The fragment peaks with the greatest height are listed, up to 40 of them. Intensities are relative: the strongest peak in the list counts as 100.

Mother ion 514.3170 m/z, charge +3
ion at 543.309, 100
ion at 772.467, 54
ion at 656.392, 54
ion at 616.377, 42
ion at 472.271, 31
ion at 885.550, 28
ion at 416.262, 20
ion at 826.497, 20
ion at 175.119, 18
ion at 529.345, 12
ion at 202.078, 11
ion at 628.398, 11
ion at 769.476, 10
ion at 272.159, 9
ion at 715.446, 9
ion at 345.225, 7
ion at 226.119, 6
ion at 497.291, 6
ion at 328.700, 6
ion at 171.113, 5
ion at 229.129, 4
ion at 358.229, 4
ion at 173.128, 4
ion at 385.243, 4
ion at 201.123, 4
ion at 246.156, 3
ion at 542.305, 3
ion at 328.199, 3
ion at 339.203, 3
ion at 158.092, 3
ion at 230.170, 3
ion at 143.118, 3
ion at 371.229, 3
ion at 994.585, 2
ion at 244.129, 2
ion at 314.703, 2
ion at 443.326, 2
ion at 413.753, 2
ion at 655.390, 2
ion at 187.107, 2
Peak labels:
- 175.119: y_1
- 246.156: y_2
- 345.225: y_3
- 416.262: y_4
- 529.345: y_5
- 616.377: y_6
- 715.446: y_7
- 772.467: y_8
- 885.550: y_9
- 358.229: b_2
- 472.271: b_3
- 543.309: b_4
- 656.392: b_5
- 769.476: b_6
- 826.497: b_7
- 158.092: y_1-NH3
- 229.129: y_2-NH3
- 328.199: y_3-NH3
- 994.585: b_9-H2O
- 628.398: a_5
- 143.118: internal LG-CO
- 171.113: internal LG
- 173.128: internal SL-CO
- 187.107: internal VS
- 201.123: internal SL
- 226.119: internal GVS-H2O
- 244.129: internal GVS
- 272.159: internal SLA
- 371.229: internal VSLA
- 230.170: intact tag
Call: (tmt)-GANAILGVSLAVAR [0.99]
Theoretical neutral mass: 1539.9300 Da
Error: -0.5 ppm
Explained intensity: 92%
Measured neutral mass: 1539.929 Da
Residues whose order the peaks leave open: G1-A2

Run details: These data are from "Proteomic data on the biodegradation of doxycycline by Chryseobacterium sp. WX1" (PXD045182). Biological source: Chryseobacterium sp. P567. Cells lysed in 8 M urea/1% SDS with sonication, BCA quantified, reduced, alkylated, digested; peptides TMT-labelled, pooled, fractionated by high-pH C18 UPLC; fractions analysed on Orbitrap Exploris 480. Recorded for this sample: strain: WX1; material: cells; time: 24 h; medium: doxycycline degradation medium. Proteins were subjected to digestion with trypsin. Fragmentation by HCD; spectra measured on Orbitrap Exploris 480.